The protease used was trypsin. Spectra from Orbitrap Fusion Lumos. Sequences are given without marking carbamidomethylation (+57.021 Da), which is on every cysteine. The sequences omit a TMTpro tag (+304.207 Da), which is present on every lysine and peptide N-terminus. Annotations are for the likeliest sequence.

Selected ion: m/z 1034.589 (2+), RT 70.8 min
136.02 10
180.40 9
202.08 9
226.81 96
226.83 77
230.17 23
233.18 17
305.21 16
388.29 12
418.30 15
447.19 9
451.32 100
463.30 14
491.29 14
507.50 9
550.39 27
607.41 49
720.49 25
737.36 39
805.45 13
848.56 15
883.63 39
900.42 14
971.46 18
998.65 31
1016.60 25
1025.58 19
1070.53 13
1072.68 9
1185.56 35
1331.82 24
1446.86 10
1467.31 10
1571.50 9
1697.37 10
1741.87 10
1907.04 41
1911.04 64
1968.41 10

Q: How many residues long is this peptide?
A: 9 amino acid residues.

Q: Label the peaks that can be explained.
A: y(1) +K 451.32, y(2) +K 883.63, y(3) +D 998.65, y(6) +YAV 1331.82, y(7) +D 1446.86, b(1) +W 491.29, b(3) +MD 737.36, b(4) +Y 900.42, b(5) +A 971.46, b(6) +V 1070.53, b(7) +D 1185.56, a(1) 463.30, precursor-H2O(2+) 1025.58, tag ion 305.21

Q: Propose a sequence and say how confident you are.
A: WMDYAVDKK (99%)

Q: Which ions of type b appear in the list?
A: b1, b3, b4, b5, b6 and b7.